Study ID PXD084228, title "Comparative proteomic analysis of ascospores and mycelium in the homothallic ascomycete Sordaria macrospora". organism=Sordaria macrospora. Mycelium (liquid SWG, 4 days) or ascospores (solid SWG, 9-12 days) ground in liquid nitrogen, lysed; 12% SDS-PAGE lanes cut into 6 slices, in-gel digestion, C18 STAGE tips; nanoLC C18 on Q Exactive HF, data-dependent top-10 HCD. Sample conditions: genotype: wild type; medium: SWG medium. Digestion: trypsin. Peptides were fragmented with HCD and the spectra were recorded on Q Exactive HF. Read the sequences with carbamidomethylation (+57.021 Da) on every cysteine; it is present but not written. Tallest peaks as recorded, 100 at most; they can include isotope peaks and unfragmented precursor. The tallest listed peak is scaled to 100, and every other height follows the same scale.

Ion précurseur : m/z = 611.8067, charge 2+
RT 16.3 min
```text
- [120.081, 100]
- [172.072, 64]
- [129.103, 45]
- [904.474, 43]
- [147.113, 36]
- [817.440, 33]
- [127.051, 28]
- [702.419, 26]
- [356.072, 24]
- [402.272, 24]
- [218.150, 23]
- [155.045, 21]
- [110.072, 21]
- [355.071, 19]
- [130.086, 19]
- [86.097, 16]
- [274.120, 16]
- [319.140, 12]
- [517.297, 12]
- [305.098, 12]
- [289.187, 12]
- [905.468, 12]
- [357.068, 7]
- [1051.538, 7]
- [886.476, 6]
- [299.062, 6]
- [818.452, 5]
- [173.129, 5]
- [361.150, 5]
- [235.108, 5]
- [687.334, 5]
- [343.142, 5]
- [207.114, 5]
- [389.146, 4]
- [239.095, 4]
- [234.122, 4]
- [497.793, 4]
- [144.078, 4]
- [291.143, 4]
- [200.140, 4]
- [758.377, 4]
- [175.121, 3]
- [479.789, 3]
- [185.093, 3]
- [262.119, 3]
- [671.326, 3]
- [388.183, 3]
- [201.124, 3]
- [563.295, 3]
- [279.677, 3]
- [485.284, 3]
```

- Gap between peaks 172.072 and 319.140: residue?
  The gap is 147.068, which matches phenylalanine (F), residue mass 147.068.

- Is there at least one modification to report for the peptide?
  Yes, report deamidation on N5.

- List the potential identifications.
  GNFSN[Deamidated]GKDLAAK (confidence 99%)

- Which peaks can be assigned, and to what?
  * 147.113 = y1
* 218.150 = y2
* 289.187 = y3
* 402.272 = y4
* 517.297 = y5
* 702.419 = y7
* 817.440 = y8
* 904.474 = y9
* 1051.538 = y10
* 172.072 = b2
* 319.140 = b3
* 129.103 = y1-H2O
* 130.086 = y1-NH3
* 200.140 = y2-H2O
* 201.124 = y2-NH3
* 155.045 = b2-NH3
* 389.146 = b4-NH3
* 144.078 = a2
* 291.143 = a3
* 207.114 = int. FS-CO
* 234.122 = int. NF-CO
* 235.108 = int. FS
* 262.119 = int. NF
* 388.183 = int. SN[Deamidated]GK
* 86.097 = imm L/I
* 120.081 = imm F

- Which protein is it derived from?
  Isocitrate lyase (SMACR_04370, A0A8S8ZJP5), residues 328 to 339.

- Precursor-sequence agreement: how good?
  Against the calculated m/z of 611.8068, the error is -0.1 ppm.

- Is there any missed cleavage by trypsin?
  The chain stayed uncut after K7, which makes 1.